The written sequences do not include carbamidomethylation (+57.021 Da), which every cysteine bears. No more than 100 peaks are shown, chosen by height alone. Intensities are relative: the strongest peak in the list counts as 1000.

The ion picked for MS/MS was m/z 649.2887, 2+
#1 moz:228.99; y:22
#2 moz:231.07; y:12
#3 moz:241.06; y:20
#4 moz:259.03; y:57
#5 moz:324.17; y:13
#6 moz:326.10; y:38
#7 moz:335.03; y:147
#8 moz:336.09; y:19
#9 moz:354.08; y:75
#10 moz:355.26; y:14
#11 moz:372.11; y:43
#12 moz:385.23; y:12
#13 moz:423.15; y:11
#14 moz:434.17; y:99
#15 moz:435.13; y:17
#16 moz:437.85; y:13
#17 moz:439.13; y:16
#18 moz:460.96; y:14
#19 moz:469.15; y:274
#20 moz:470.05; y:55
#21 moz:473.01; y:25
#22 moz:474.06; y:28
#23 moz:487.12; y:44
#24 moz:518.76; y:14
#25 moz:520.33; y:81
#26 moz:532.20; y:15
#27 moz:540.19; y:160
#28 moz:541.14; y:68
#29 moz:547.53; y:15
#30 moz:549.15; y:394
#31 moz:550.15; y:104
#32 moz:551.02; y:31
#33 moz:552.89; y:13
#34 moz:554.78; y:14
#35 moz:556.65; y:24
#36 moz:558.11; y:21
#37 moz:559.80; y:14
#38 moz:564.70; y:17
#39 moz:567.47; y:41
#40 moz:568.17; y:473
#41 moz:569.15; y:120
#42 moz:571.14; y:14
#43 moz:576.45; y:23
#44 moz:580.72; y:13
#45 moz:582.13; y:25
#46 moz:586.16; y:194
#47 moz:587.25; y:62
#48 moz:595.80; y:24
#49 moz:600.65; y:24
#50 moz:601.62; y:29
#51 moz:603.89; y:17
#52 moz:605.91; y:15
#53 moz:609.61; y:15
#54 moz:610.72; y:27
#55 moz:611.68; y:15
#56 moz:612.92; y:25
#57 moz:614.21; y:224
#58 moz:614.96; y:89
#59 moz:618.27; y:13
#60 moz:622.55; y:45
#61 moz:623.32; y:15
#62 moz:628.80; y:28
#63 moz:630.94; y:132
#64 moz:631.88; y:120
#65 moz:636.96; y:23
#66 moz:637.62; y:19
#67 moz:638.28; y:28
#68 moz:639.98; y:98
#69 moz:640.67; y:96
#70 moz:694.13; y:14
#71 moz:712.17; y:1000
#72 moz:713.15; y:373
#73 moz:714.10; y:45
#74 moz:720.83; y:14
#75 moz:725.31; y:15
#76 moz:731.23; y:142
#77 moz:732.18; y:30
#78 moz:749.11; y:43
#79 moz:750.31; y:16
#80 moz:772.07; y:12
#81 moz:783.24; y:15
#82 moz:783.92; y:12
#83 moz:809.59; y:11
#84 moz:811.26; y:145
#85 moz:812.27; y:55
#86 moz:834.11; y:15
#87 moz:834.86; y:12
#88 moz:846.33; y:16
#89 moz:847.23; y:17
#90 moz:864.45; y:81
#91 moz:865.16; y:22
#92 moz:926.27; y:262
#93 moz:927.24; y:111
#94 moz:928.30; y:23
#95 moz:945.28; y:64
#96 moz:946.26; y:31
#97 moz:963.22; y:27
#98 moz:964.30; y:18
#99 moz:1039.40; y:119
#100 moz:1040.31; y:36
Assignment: EEIDVYDVCR [99%]
Chemical formula: C54H84N14O21S; Theoretical neutral mass: 1296.5656 Da; Mass error: -2.1 ppm; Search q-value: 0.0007
Identified fragments:
mz,ion
259.03,b2
335.03,y2
354.08,b3-H2O
355.26,b3-H2O isotope
372.11,b3
434.17,y3
435.13,y3 isotope
469.15,b4-H2O
487.12,b4
520.33,y8++
549.15,y4
550.15,y4 isotope
568.17,b5-H2O
569.15,b5-H2O isotope
586.16,b5
587.25,b5 isotope
712.17,y5
713.15,y5 isotope
731.23,b6-H2O
732.18,b6-H2O isotope
749.11,b6
811.26,y6
812.27,y6 isotope
926.27,y7
927.24,y7 isotope
945.28,b8-H2O
946.26,b8-H2O isotope
963.22,b8
964.30,b8 isotope
1039.40,y8
1040.31,y8 isotope

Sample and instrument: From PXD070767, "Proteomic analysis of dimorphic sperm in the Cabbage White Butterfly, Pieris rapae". Organism(s): Pieris rapae rapae. The study characterizes the sperm proteome of the Cabbage White butterfly, comparing fertilizing eupyrene sperm with anucleate apyrene sperm. Sperm morphs were separated by panning from wild-caught adult males, pooled three males per biological replicate (six per morph), and analyzed label-free with technical replicates. Experimental condition: health: wild-caught adult male. Digested with trypsin. Recorded with CID fragmentation (instrument: Orbitrap Fusion Lumos). Fragments were measured at unit resolution, so match them within 0.5 m/z.